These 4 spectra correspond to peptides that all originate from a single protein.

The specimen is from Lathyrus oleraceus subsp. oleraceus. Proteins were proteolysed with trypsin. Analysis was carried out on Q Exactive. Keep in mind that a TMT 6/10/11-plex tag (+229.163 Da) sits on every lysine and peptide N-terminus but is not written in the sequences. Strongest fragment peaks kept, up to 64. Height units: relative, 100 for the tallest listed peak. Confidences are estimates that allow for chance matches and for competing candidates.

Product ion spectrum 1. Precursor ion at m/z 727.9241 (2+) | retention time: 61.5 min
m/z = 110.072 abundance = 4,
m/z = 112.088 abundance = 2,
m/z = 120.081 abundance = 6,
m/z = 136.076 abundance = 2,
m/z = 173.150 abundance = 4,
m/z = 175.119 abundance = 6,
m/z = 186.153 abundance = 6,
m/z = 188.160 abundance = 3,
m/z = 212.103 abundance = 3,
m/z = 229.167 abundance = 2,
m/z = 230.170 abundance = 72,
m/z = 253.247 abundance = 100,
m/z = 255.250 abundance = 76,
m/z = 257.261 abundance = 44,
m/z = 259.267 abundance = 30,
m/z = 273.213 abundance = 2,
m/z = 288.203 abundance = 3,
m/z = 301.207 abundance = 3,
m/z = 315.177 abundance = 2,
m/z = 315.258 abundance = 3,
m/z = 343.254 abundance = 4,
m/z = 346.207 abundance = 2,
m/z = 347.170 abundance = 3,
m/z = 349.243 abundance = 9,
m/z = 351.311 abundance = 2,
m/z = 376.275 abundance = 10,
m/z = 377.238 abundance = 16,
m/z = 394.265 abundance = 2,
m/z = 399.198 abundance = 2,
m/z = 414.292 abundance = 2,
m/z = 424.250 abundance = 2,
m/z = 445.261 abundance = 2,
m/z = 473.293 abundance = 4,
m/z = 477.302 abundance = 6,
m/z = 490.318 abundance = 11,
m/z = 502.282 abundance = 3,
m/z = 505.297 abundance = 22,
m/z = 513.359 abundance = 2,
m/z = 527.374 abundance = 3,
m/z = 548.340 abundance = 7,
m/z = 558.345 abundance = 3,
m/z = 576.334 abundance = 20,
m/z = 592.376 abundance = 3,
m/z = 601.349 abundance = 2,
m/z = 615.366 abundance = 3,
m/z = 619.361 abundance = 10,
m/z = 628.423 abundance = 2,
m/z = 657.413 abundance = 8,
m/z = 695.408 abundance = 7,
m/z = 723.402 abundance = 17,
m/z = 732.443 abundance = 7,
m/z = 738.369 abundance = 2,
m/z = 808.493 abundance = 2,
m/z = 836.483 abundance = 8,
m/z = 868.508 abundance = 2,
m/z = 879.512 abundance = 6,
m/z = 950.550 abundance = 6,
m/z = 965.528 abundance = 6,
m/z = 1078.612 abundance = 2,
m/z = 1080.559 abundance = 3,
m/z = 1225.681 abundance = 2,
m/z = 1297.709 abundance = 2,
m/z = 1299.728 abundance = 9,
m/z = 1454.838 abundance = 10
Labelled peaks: {"376.275": "y1+", "490.318": "y2+", "619.361": "y3+", "732.443": "y4+", "879.512": "y5+", "950.550": "y6+", "1078.612": "y7+", "377.238": "b1+", "505.297": "b2+", "576.334": "b3+", "723.402": "b4+", "836.483": "b5+", "965.528": "b6+", "473.293": "y2-NH3+", "601.349": "y3-H2O+", "349.243": "a1+", "477.302": "a2+", "548.340": "a3+", "695.408": "a4+", "808.493": "a5+", "1454.838": "p+", "347.170": "internal QAF", "120.081": "imm(F)", "230.170": "cleaved tag"}
Assignment: FQAFLENK
Confidence in the match: 99%

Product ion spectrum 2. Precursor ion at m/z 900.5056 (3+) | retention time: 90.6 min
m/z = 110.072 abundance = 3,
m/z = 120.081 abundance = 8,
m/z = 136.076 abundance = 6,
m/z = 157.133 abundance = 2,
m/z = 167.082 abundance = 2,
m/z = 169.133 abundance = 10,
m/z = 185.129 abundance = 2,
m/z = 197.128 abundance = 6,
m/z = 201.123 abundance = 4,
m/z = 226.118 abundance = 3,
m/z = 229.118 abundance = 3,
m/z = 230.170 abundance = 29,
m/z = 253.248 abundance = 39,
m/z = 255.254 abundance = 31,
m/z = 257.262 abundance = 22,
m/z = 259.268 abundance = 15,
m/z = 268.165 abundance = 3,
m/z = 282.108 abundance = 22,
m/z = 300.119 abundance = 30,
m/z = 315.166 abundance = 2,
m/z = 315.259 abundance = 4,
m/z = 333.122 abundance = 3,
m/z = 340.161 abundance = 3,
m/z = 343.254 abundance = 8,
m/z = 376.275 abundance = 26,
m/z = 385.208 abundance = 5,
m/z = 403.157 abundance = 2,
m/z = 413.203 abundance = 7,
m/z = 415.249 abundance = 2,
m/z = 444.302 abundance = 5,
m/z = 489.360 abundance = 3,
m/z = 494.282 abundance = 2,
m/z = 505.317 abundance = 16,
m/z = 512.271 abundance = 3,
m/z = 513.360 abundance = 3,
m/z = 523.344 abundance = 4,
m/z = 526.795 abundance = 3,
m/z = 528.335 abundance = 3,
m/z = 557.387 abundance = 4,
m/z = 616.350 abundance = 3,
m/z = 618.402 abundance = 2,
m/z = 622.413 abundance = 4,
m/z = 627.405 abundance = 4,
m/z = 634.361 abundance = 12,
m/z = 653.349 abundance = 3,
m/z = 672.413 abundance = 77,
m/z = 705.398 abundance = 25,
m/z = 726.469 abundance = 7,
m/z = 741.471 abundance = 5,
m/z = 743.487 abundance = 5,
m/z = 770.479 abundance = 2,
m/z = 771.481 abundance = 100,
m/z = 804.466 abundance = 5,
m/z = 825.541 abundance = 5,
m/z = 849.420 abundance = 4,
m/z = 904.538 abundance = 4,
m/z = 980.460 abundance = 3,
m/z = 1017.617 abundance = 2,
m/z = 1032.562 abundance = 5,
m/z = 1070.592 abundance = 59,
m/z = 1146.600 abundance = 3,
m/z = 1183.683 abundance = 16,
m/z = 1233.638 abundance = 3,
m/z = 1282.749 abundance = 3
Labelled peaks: {"376.275": "y1+", "505.317": "y2+", "634.361": "y3+", "705.398": "y4+", "804.466": "y5+", "1032.562": "y7+", "1146.600": "y8+", "1233.638": "y9+", "343.254": "b1+", "444.302": "b2+", "557.387": "b3+", "672.413": "b4+", "771.481": "b5+", "1070.592": "b8+", "1183.683": "b9+", "1282.749": "b10+", "616.350": "y3-H2O+", "315.259": "a1+", "743.487": "a5+", "157.133": "internal AL-CO", "169.133": "internal VP-CO", "185.129": "internal AL", "197.128": "internal VP", "201.123": "internal LS", "229.118": "internal LD", "268.165": "internal PVA", "282.108": "internal PSD-H2O", "300.119": "internal PSD", "315.166": "internal LSN", "333.122": "internal SNM", "413.203": "internal PSDL", "512.271": "internal PSDLV", "230.170": "cleaved tag"}
Assignment: ITLDVPSDLVALSNMPVAEEK
Confidence in the match: 99%

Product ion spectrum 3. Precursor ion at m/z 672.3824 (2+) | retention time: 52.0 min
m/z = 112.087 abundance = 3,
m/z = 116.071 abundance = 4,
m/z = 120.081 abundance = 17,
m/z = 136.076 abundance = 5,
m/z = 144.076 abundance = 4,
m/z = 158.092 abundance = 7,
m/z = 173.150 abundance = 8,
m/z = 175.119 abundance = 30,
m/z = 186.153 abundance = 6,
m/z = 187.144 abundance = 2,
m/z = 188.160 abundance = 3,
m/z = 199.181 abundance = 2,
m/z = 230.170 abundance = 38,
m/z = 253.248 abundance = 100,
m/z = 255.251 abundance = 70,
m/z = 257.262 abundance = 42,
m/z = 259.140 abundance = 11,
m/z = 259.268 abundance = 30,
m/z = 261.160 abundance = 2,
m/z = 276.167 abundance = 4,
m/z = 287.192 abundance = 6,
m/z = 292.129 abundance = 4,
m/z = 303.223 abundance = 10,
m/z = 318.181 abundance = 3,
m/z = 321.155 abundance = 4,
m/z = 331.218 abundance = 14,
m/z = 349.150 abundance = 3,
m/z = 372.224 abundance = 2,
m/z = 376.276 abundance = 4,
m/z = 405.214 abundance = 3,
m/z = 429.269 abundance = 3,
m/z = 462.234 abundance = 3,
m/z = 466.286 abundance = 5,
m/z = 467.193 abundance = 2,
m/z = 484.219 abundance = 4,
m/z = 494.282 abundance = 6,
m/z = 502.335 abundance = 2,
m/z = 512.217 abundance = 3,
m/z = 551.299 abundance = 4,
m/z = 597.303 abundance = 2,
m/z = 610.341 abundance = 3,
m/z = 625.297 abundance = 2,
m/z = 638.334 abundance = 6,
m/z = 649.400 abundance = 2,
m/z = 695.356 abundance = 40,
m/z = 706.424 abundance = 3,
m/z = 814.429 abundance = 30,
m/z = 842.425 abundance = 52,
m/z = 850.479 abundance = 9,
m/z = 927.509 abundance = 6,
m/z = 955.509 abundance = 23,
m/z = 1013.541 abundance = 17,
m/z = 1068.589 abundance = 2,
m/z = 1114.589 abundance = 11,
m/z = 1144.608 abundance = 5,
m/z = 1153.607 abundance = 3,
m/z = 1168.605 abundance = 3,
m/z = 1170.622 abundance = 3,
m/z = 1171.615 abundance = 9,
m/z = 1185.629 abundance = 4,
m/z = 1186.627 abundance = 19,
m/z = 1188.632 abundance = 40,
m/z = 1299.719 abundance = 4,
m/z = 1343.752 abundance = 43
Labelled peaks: {"175.119": "y1+", "276.167": "y2+", "502.335": "y4+", "649.400": "y5+", "706.424": "y6+", "850.479": "y8+", "1013.541": "y9+", "331.218": "b1+", "494.282": "b2+", "551.299": "b3+", "638.334": "b4+", "695.356": "b5+", "842.425": "b6+", "955.509": "b7+", "1068.589": "b8+", "158.092": "y1-NH3+", "259.140": "y2-NH3+", "372.224": "y3-NH3+", "303.223": "a1+", "466.286": "a2+", "610.341": "a4+", "814.429": "a6+", "927.509": "a7+", "1343.752": "p+", "292.129": "internal SGF", "318.181": "internal GFL", "349.150": "internal GSGF", "405.214": "internal SGFL", "112.087": "imm(R-NH3)", "120.081": "imm(F)", "136.076": "imm(Y)", "230.170": "cleaved tag"}
Assignment: TYGSGFLITR
Confidence in the match: 99%

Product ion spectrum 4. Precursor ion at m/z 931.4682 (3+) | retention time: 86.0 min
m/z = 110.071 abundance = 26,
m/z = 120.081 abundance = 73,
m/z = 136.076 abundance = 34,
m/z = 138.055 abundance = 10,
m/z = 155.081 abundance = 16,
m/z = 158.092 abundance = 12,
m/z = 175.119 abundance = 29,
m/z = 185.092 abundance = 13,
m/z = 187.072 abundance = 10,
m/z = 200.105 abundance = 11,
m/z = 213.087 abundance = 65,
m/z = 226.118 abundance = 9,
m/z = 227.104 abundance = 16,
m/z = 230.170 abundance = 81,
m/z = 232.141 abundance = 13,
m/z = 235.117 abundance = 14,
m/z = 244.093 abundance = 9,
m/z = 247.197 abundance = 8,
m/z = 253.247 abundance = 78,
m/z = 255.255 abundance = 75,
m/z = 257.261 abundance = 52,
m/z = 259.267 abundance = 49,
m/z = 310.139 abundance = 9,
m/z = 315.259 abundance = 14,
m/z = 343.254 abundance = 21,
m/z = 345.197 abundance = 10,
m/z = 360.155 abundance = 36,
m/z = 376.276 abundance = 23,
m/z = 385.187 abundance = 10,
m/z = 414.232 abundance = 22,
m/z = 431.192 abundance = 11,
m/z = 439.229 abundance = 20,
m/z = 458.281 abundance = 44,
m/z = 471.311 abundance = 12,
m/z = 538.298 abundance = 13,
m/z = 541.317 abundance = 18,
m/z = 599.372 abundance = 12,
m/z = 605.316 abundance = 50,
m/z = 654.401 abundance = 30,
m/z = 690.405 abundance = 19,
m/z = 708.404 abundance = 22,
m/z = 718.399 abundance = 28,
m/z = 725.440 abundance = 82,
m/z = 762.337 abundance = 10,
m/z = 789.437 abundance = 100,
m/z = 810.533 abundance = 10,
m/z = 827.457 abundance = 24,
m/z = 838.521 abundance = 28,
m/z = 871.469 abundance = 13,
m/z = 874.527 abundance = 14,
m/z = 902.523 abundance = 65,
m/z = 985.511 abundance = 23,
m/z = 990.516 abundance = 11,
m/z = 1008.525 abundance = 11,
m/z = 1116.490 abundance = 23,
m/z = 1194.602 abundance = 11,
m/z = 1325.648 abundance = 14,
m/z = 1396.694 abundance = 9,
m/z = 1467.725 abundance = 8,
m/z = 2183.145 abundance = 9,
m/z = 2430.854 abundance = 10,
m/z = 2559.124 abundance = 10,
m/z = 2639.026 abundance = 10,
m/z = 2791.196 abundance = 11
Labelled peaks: {"175.119": "y1+", "439.229": "y3+", "538.298": "y4+", "708.404": "y6+", "871.469": "y7+", "985.511": "y8+", "343.254": "b1+", "458.281": "b2+", "605.316": "b3+", "718.399": "b4+", "789.437": "b5+", "902.523": "b6+", "158.092": "y1-NH3+", "1325.648": "y12-CH4SO+", "1467.725": "y14-CH4SO+", "541.317": "b3-CH4SO+", "654.401": "b4-CH4SO+", "725.440": "b5-CH4SO+", "838.521": "b6-CH4SO+", "315.259": "a1+", "690.405": "a4+", "874.527": "a6+", "1396.694": "p++", "360.155": "internal PDF", "431.192": "internal PDFA", "120.081": "imm(F)", "136.076": "imm(Y)", "230.170": "cleaved tag"}
Assignment: LDM[+15.9949]IAIPDFAAGAM[+15.9949]ENYGLVTYR
Confidence in the match: 99%

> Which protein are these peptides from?
Aminopeptidase (KIW84_051242, A0A9D4WJM1, Pisum sativum).

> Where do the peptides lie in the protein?
ITLDVPSDLVALSNMPVAEEK (212-232), LDMIAIPDFAAGAMENYGLVTYR (312-334), FQAFLENK (735-742), TYGSGFLITR (848-857).

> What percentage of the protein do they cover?
7% of the sequence (62 out of 926 residues).